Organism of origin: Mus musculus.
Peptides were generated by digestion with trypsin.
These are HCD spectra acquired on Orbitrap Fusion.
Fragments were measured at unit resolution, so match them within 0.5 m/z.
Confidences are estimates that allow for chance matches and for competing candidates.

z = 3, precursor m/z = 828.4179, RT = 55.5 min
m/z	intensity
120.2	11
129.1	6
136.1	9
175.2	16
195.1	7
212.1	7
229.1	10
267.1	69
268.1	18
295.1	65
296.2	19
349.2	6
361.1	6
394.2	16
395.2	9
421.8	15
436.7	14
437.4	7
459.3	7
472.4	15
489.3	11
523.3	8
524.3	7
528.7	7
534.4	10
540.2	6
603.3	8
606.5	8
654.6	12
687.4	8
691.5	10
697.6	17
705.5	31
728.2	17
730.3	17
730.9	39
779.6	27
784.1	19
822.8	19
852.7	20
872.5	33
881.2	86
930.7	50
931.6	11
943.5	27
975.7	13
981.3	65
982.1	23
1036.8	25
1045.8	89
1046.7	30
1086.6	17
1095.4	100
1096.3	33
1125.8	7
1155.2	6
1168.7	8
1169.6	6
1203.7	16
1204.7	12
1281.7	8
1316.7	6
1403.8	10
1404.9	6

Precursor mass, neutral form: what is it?
2482.232 Da, the result of (m/z minus 1.00728) times 3.

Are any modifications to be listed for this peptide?
No, none.

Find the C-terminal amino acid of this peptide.
R = arginine.

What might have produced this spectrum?
- FFVETVGHYSLFLTHSEKGER (0.99)

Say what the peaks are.
175.2 -> y1, 361.1 -> y3, 489.3 -> y4, 705.5 -> y6, 421.8 -> y7^2+, 943.5 -> y8, 1203.7 -> y10, 1316.7 -> y11, 1403.8 -> y12, 784.1 -> y13^2+, 852.7 -> y14^2+, 881.2 -> y15^2+, 930.7 -> y16^2+, 981.3 -> y17^2+, 654.6 -> y17^3+, 1045.8 -> y18^2+, 697.6 -> y18^3+, 1095.4 -> y19^2+, 1168.7 -> y20^2+, 779.6 -> y20^3+, 295.1 -> b2, 394.2 -> b3, 523.3 -> b4, 459.3 -> b8^2+, 1155.2 -> b20^2+, 687.4 -> y6-H2O, 1036.8 -> y18-H2O^2+, 606.5 -> b5-H2O, 267.1 -> a2, 472.4 -> y8^2+ or y4-NH3, 822.8 -> precursor-H2O^3+, 120.2 -> immonium F, 136.1 -> immonium Y, 1204.7 -> y10 13C, 1404.9 -> y12 13C

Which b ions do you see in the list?
b2, b3, b4, b8 and b20.

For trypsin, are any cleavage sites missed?
Yes; the enzyme missed 1, after K18.